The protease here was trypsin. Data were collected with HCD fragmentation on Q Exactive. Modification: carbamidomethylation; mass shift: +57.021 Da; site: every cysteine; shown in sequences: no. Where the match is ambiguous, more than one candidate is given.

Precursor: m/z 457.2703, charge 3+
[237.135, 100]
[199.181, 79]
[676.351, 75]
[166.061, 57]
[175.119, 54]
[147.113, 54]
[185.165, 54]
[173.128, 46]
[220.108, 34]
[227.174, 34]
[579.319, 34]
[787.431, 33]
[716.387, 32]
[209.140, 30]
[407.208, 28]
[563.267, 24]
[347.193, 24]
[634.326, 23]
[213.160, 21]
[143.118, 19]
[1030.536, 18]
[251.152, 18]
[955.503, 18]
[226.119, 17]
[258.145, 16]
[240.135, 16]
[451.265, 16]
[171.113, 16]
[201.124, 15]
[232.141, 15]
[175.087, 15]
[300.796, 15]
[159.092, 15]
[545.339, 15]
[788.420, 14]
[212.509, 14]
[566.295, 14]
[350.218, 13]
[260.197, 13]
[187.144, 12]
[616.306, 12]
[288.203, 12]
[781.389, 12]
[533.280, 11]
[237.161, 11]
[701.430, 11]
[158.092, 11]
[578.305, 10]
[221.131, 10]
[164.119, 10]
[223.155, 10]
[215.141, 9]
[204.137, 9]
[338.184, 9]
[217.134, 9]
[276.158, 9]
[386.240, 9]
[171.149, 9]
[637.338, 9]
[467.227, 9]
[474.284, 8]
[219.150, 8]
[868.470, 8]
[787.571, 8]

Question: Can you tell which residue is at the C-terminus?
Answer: That is arginine (R).

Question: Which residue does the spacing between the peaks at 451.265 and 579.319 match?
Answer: Between the peaks lies a gap of 128.054, matching glutamine (Q), for which the residue mass is 128.059.

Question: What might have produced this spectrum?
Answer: ILLGSVAHQIYR, 0.99

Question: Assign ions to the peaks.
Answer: 158.092: y1-NH3; 175.119: y1; 199.181: a2; 227.174: b2; 240.135: int. LGS-H2O; 258.145: int. LGS; 338.184: y2; 451.265: y3; 579.319: y4; 716.387: y5; 787.431: y6; 955.503: y8-H2O; 1030.536: y9

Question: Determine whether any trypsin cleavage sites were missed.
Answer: No.

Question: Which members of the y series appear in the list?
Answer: y1, y2, y3, y4, y5, y6 and y9.

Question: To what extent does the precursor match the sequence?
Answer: That is an error of +0.9 ppm, since the calculated m/z is 457.2699.